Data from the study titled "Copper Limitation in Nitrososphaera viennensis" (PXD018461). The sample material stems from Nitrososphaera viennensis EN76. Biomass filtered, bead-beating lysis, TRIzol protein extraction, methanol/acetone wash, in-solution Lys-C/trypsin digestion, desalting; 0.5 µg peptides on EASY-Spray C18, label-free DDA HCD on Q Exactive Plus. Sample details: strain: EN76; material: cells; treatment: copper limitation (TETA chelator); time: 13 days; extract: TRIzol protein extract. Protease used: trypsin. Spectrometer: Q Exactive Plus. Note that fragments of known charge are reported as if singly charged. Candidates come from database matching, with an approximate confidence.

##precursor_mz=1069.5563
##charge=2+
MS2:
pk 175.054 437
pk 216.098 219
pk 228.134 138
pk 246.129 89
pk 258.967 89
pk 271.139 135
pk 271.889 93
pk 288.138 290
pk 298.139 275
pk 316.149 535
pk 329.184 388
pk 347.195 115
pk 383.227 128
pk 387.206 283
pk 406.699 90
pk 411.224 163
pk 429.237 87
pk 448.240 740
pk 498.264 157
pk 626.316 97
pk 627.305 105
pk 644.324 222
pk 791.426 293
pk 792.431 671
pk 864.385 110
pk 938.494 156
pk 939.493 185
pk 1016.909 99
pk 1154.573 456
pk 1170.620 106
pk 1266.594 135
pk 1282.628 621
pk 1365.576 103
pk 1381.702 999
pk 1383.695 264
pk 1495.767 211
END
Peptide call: LDSISQIVQSEFPFVTAEK
Chance of being right: 0.99
Molecular formula: C97H152N22O32; Error: +1.8 ppm; Intensity explained: 64%; Bond coverage: 10 of 18; Species: Nitrososphaera viennensis; Observed mass: 2137.098 Da; Order taken from the database: L1-S3, S5-Q6, S10-E11, P13-V15, A17-K19
Annotated peaks: SQ internal = 216.098; VQ internal = 228.134; b3-H2O = 298.139; b3 = 316.149; y3-H2O = 329.184; y3 = 347.195; b4-H2O = 411.224; b4 = 429.237; y4 = 448.240; b5-H2O = 498.264; b6-H2O = 626.316; b6-NH3 = 627.305; b6 = 644.324; y7 = 791.426; y8 = 938.494; y8 isotope = 939.493; y10 = 1154.573; y11 = 1282.628; y12 = 1381.702